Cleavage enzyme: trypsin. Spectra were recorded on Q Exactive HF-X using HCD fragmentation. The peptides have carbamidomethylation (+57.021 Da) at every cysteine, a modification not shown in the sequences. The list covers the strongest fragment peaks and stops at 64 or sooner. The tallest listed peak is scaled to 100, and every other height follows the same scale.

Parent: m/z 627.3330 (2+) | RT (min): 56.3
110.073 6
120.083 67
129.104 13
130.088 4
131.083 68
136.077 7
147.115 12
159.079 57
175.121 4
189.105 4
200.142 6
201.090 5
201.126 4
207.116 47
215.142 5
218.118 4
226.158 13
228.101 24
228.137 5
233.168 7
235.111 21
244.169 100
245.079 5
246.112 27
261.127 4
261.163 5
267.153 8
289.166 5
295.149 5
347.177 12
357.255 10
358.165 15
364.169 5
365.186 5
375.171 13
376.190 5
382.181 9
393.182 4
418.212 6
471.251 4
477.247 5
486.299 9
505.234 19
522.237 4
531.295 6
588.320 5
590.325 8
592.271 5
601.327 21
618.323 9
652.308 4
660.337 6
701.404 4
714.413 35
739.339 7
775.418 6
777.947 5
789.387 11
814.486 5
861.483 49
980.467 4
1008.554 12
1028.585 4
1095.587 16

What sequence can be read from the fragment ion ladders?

Converting the precursor at m/z 627.3330 (2+) to neutral mass gives 1252.651 Da.

Starting from water plus a proton (19.018), the y series reads from the C-terminus:
y1 147.115: +128.097 = K
y2 244.169: +97.054 = P
y3 357.255: +113.086 = L/I
y4 486.299: +129.044 = E
y5 601.327: +115.028 = D
y6 714.413: +113.086 = L/I
y7 861.483: +147.070 = F
y8 1008.554: +147.071 = F
y9 1095.587: +87.033 = S
The gap from the last y ion to the whole peptide (MH+) is 158.07, which corresponds to perhaps A + S, or G + T (order unknown)

Reading from the N-terminal end, the b series starts at a proton (1.007):
b2 159.079: +158.072 = perhaps A + S, or G + T (order unknown)
b3 246.112: +87.033 = S
b4 393.182: +147.070 = F

Combined: <gap 158.072>SFFLDELPK. These steps give only the mass of each gap. L is written for L/I.

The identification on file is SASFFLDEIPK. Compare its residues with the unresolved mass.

- SA: calculated 158.069, observed 158.072
Total: 1252.634 Da calculated, 1252.651 Da from the precursor.

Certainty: 0.99
Annotated peaks: 147.115 (y1+), 244.169 (y2+), 357.255 (y3+), 486.299 (y4+), 601.327 (y5+), 714.413 (y6+), 861.483 (y7+), 1008.554 (y8+), 1095.587 (y9+), 159.079 (b2+), 246.112 (b3+), 393.182 (b4+), 129.104 (y1-H2O+), 130.088 (y1-NH3+), 226.158 (y2-H2O+), 228.101 (b3-H2O+), 375.171 (b4-H2O+), 522.237 (b5-H2O+), 131.083 (a2+), 218.118 (a3+), 365.186 (a4+), 618.323 (parent-H2O++), 207.116 (internal SF-CO), 233.168 (internal FL-CO), 235.111 (internal SF), 245.079 (internal DE), 261.163 (internal FL), 267.153 (internal FF-CO), 295.149 (internal FF), 358.165 (internal LDE), 364.169 (internal SFF-H2O), 376.190 (internal FLD), 382.181 (internal SFF), 471.251 (internal LDEI), 505.234 (internal FLDE), 120.083 (imm F)
Further peaks fit a co-eluting peptide: YQHYLQFLEEIENR, charge 3, m/z 627.98; its peaks: 175.121 (y1+), 289.166 (y2+), 418.212 (y3+), 531.295 (y4+), 660.337 (y5+), 789.387 (y6+)